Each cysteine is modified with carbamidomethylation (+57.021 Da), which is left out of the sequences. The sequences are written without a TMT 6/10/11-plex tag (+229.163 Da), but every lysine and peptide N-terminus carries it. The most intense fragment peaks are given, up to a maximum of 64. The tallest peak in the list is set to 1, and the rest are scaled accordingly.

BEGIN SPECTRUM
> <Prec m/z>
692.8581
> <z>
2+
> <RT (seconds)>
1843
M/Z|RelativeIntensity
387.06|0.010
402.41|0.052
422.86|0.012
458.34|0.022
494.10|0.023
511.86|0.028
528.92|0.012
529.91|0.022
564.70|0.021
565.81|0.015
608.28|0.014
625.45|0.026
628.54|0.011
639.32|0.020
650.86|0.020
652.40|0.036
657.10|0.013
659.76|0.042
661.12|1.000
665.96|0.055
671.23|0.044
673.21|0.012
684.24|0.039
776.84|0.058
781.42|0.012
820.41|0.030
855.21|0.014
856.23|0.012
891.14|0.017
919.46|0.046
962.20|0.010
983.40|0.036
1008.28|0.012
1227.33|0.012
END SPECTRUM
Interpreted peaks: 402.41 is y3+, 983.40 is b6+
Peptide matches:
1. M(ox)NITYDNLR, probable
Modified residues: oxidation on M1; Molecular formula: C56[13C]4H98N15[15N]O19S; Precursor mass error: -0.2 ppm; Bonds covered: 1 of 8; Taxon: Homo sapiens; Measured neutral mass: 1383.702 Da; Residues whose order the peaks leave open: M1-D6, N7-R9

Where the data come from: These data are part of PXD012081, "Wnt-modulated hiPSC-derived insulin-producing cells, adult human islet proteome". Origin (species): Homo sapiens. The sample: run type: fraction series; material: hiPSC-derived pancreatic endocrine cells and adult pancreatic islets (mixed in TMT pool); extract: basic pH reversed-phase peptide fraction. For digestion, trypsin was used. Fragmentation by CID; spectra measured on Orbitrap Fusion. Fragment masses are of low resolution, good to about 0.5 m/z.